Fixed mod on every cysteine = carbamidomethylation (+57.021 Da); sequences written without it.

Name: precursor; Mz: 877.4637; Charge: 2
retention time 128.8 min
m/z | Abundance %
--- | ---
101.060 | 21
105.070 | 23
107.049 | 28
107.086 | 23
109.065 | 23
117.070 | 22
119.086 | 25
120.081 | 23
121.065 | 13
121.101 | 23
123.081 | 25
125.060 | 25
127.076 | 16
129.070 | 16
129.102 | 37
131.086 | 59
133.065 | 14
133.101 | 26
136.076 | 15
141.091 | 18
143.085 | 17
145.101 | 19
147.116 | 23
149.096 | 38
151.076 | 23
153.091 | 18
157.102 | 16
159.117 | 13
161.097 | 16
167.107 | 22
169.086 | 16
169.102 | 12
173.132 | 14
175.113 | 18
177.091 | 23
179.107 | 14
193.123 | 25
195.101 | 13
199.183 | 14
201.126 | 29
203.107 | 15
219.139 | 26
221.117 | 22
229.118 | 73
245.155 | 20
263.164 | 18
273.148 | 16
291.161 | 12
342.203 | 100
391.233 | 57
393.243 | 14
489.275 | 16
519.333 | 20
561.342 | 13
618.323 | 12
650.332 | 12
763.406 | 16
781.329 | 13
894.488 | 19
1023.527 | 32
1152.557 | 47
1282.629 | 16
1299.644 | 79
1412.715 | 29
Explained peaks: 147.12 -> y1, 391.23 -> y3, 519.33 -> y4, 894.49 -> y7, 1023.53 -> y8, 1152.56 -> y9, 1299.64 -> y10, 650.33 -> y10(2+), 1412.72 -> y11, 763.41 -> y12(2+), 229.12 -> b2, 342.20 -> b3, 129.10 -> y1-18, 1282.63 -> y10-17, 201.13 -> a2, 489.28 -> internal-DLLF, 120.08 -> imm. F
Sequence: IDLLFEENNFKPFK
Confidence: very high, 99%
PTMs: none
Mass error: +2.4 ppm
Explained intensity: 40%
Bond coverage: 9 of 13
Protein's organism: Saccharomyces cerevisiae
Observed mass: 1752.913 Da
Order not shown by the fragments: I1-D2, N8-F10, P12-F13

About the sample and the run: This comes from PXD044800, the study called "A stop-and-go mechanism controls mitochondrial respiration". This one is from Saccharomyces cerevisiae. Experimental condition: material: mitochondria. The proteins underwent trypsin digestion. MS used: Orbitrap Exploris 480.